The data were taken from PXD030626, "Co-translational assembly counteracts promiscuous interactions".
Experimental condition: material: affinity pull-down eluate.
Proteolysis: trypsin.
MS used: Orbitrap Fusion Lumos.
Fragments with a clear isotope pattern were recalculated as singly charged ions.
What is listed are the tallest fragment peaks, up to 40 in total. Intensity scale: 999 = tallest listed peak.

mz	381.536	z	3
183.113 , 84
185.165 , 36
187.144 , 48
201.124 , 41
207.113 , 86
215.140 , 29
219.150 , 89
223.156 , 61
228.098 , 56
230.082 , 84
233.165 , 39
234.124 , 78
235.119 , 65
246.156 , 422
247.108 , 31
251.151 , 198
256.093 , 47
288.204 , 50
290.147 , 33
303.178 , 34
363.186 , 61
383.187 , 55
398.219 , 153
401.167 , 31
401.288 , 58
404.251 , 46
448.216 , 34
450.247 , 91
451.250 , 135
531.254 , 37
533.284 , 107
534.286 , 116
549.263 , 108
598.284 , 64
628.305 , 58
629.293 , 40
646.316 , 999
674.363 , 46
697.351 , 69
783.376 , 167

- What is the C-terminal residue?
  The residue is arginine (R).

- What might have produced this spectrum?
  VFLHPTSDAR
Conf.: 99%

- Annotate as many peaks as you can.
  y6 at 646.316, y2 at 246.156, internal LH at 251.151, y7 at 783.376, internal FLH at 398.219, y5 at 549.263, a2 at 219.150, internal HP at 235.119, internal LH-CO at 223.156, y6-H2O at 628.305, y7-H2O²⁺ at 383.187, y6-NH3 at 629.293, y5-H2O at 531.254, y4 at 448.216, internal PTSD at 401.167

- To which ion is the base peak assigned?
  m/z 646.316: y6, the last 6 residues (PTSDAR), charge 1+.

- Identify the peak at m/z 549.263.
  m/z 549.263 is y5: the last 5 residues (TSDAR), charge 1+.

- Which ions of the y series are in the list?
  y2, y4, y5, y6 and y7.